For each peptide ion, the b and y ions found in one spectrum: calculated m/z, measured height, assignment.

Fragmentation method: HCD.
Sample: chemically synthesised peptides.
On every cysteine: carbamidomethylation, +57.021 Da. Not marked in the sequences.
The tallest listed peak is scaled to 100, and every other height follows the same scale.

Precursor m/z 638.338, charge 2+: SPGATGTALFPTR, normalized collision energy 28
{175.119, 12} <y1>
{185.092, 33} <b2>
{242.114, 50} <b3>
{313.151, 60} <b4>
{373.219, 59} <y3>
{414.198, 26} <b5>
{471.220, 7} <b6>
{520.288, 42} <y4>
{572.267, 7} <b7>
{594.822, 78} <y12++>
{633.372, 35} <y5>
{643.305, 9} <b8>
{704.409, 30} <y6>
{756.389, 13} <b9>
{805.457, 23} <y7>
{862.478, 89} <y8>
{903.457, 10} <b10>
{963.526, 100} <y9>
{1034.563, 21} <y10>
{1091.584, 51} <y11>

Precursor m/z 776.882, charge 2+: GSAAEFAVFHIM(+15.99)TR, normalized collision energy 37
{145.061, 30} <b2>
{175.119, 64} <y1>
{216.098, 100} <b3>
{276.167, 49} <y2>
{287.135, 83} <b4>
{416.178, 32} <b5>
{423.202, 43} <y3>
{495.763, 21} <y8++>
{536.286, 47} <y4>
{563.246, 20} <b6>
{569.297, 14} <y9++>
{634.283, 18} <b7>
{673.345, 80} <y5>
{820.413, 98} <y6>
{919.482, 48} <y7>
{990.519, 45} <y8>
{1017.479, 16} <b10>
{1137.587, 31} <y9>
{1266.630, 14} <y10>

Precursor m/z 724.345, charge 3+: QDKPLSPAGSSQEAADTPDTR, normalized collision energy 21
{175.119, 4} <y1>
{244.093, 5} <b2>
{276.167, 31} <y2>
{372.188, 5} <b3>
{419.227, 3} <b8++>
{423.701, 4} <y8++>
{447.738, 4} <b9++>
{488.246, 61} <y4>
{491.254, 9} <b10++>
{534.770, 10} <b11++>
{552.252, 12} <y10++>
{582.325, 5} <b5>
{589.294, 45} <y5>
{595.768, 9} <y11++>
{598.799, 29} <b12++>
{639.284, 5} <y12++>
{663.320, 86} <b13++>
{667.795, 4} <y13++>
{669.357, 21} <b6>
{698.839, 70} <b14++>
{704.321, 84} <y6>
{734.357, 42} <b15++>
{751.840, 34} <y15++>
{775.358, 95} <y7>
{791.871, 33} <b16++>
{795.356, 9} <y16++>
{842.395, 35} <b17++>
{846.395, 100} <y8>
{894.468, 5} <b9>
{900.424, 9} <y18++>
{948.435, 11} <b19++>
{964.471, 9} <y19++>
{975.438, 48} <y9>
{981.500, 9} <b10>
{1068.532, 11} <b11>
{1103.496, 10} <y10>
{1190.528, 4} <y11>
{1196.591, 3} <b12>

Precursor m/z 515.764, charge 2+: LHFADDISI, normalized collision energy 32
{110.071, 6} <H immonium>
{132.102, 100} <y1>
{219.134, 65} <y2>
{251.150, 28} <b2>
{398.219, 17} <b3>
{469.256, 5} <b4>
{584.283, 6} <b5>
{699.310, 53} <b6>
{812.394, 18} <b7>
{899.426, 7} <b8>

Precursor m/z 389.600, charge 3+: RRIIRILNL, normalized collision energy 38
{132.102, 57} <y1>
{157.108, 51} <b2++>
{270.192, 100} <b4++>
{348.243, 75} <b5++>
{371.253, 10} <y6++>
{404.785, 18} <b6++>
{461.327, 36} <b7++>
{518.349, 20} <b8++>
{539.378, 20} <b4>
{741.498, 14} <y6>
{854.582, 11} <y7>

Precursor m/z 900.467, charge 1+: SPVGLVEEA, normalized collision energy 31
{185.092, 9} <b2>
{219.098, 5} <y2>
{284.160, 19} <b3>
{341.182, 76} <b4>
{348.140, 9} <y3>
{447.209, 5} <y4>
{454.266, 100} <b5>
{553.334, 41} <b6>
{682.377, 19} <b7>
{811.420, 9} <b8>

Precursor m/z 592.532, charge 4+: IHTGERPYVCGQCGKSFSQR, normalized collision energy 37
{175.119, 14} <y1>
{251.150, 100} <b2>
{485.232, 14} <y8++>
{537.278, 29} <y4>
{538.262, 10} <b5>
{624.310, 87} <y5>
{657.788, 11} <y11++>
{672.644, 12} <y17+++>
{706.327, 61} <y18+++>
{707.322, 27} <y12++>
{752.405, 17} <y6>
{809.426, 30} <y7>
{837.380, 10} <y14++>
{969.457, 19} <y8>

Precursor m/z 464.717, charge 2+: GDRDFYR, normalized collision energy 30
{173.056, 10} <b2>
{175.119, 53} <y1>
{329.157, 9} <b3>
{338.182, 16} <y2>
{378.693, 100} <y5++>
{436.206, 2} <y6++>
{444.184, 33} <b4>
{485.251, 49} <y3>
{591.252, 23} <b5>
{600.278, 39} <y4>
{754.315, 30} <b6>